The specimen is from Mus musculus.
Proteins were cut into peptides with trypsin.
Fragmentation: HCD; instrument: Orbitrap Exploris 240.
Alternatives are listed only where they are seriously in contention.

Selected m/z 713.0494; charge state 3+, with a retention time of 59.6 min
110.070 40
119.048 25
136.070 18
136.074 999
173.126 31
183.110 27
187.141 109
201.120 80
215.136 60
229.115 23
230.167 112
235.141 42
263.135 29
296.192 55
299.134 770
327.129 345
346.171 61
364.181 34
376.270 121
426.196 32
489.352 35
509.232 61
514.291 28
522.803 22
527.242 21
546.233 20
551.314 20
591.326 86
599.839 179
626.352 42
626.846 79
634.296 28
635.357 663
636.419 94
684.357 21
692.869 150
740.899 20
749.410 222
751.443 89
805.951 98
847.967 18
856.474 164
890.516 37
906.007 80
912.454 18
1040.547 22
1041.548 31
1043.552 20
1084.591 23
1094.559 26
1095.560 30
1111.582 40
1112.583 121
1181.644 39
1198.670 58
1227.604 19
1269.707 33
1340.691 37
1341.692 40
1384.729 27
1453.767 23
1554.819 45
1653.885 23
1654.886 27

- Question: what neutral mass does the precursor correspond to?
  Evaluating 3 × (m/z − 1.00728) gives 2136.126 Da.

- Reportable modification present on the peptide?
  Yes. The peptide carries the following: a TMT 6/10/11-plex tag on K16.

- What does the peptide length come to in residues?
  Residues: 16.

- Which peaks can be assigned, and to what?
  immonium Y (136.07), a2 (299.13), y9^2 (635.36), b2 (327.13), y11^2 (749.41), y8^2 (599.84), y13^2 (856.47), y10^2 (692.87), y1 (376.27), whole tag (230.17), int(TI-CO) (187.14), y12^2 (805.95), y3 (636.42), y4 (751.44), y8-NH3^2 (591.33), int(VT) (201.12), y14^2 (906.01), y9-NH3^2 (626.85), b4-H2O (509.23), int(YVT-H2O) (346.17), int(TI) (215.14), y8 (1198.67), int(YV-CO) (235.14), y9-H2O^2 (626.35), immonium H (110.07), y8-NH3 (1181.64), y5-NH3 (890.52), y2 (489.35), int(YVT) (364.18), y9 (1269.71), b3 (426.20), int(VT-CO) (173.13), int(YV) (263.14), y6-NH3^2 (514.29), int(VT-H2O) (183.11), y10 (1384.73), y7-NH3 (1084.59), int(ID) (229.12), y6^2 (522.80), b4 (527.24), y10-NH3^2 (684.36), y11-NH3^2 (740.90), y7^2 (551.31), y13-NH3^2 (847.97)

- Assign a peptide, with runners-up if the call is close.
  YYVTIIDAPGHRDFIK(tmt)
P(correct): 0.99

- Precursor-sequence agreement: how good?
  Since the calculated m/z is 713.0596, the error works out to -14.3 ppm.